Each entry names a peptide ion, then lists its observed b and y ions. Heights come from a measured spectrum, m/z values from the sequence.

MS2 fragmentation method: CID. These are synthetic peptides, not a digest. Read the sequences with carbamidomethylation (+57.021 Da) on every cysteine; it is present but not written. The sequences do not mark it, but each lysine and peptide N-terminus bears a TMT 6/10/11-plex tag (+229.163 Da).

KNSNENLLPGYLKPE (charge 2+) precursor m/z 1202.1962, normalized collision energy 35
573.34[2] y8^2+
587.43[3] b1
602.37[3] y3
629.86[1] b7^2+
686.40[2] b8^2+
701.47[2] b2
715.46[3] y4
788.50[22] b3
844.97[1] b11^2+
878.52[2] y5
901.51[4] b12^2+
902.55[4] b4
935.54[2] y6
1031.59[8] b5
1032.59[38] y7
1080.14[100] b13^2+
1128.67[4] b14^2+
1145.63[10] b6
1258.72[17] b7
1371.80[46] b8
1372.80[20] y10
1525.87[2] b10
1688.94[4] b11
1802.02[6] b12
1816.96[1] y14

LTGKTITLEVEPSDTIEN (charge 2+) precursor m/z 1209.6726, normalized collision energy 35
444.30[1] b2
708.45[36] b9^2+
757.98[58] b10^2+
775.35[23] y7
822.50[95] b11^2+
858.58[2] b4
871.03[13] b12^2+
904.39[5] y8
914.55[9] b13^2+
959.63[11] b5
972.06[89] b14^2+
1003.46[3] y9
1022.58[35] b15^2+
1072.71[23] b6
1079.12[17] b16^2+
1132.50[4] y10
1143.65[35] b17^2+
1173.76[17] b7
1245.58[2] y11
1286.84[28] b8
1346.63[1] y12
1415.89[37] b9
1514.96[50] b10
1644.00[100] b11
1943.11[2] b14

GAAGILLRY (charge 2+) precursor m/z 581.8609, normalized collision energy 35
182.08[2] y1
287.19[7] b1
338.18[4] y2
358.23[11] b2
367.73[1] y6^2+
429.27[11] b3
451.27[5] y3
486.29[24] b4
491.32[100] b8^2+
564.35[13] y4
599.37[60] b5
677.43[3] y5
712.46[81] b6
734.46[13] y6
805.49[14] y7
825.54[34] b7
876.53[8] y8
981.64[2] b8